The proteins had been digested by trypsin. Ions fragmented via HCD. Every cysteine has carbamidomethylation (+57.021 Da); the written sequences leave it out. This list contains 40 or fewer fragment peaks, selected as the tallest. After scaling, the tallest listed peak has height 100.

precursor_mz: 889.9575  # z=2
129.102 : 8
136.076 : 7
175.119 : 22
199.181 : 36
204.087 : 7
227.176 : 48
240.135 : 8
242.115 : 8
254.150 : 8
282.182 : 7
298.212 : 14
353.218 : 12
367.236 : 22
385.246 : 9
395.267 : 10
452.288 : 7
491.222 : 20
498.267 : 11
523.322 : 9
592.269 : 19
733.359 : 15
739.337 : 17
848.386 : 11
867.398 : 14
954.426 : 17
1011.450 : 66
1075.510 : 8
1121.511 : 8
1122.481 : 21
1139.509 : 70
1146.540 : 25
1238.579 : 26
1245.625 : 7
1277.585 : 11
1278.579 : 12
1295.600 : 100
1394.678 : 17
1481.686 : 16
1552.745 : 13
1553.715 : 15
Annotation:
- y1 +R, 175.12
- y5, 491.22
- y6 +T, 592.27
- y7 +F, 739.34
- y8 +Q, 867.40
- y9 +S, 954.43
- y10 +G, 1011.45
- y11 +Q, 1139.51
- y12 +V, 1238.58
- y13 +G, 1295.60
- y14 +V, 1394.68
- y15 +S, 1481.69
- y16 +A, 1552.75
- b2 +LL, 227.18
- b3 +A, 298.21
- b4 +S, 385.25
- y11-NH3, 1122.48
- y13-H2O, 1277.59
- y13-NH3, 1278.58
- b4-H2O, 367.24
- b6-H2O, 523.32
- a2, 199.18
Interpretation: LLASVGVQGSQFTGSGDR
Certainty: almost certain, 99%
Also possible: -
PTMs: none
Elemental formula: C75H123N23O27
Precursor mass error: +2.6 ppm
Matched intensity: 77%
Cleavages seen: 13 of 17
Neutral mass: 1777.900 Da
Residues whose order the peaks leave open: G14-D17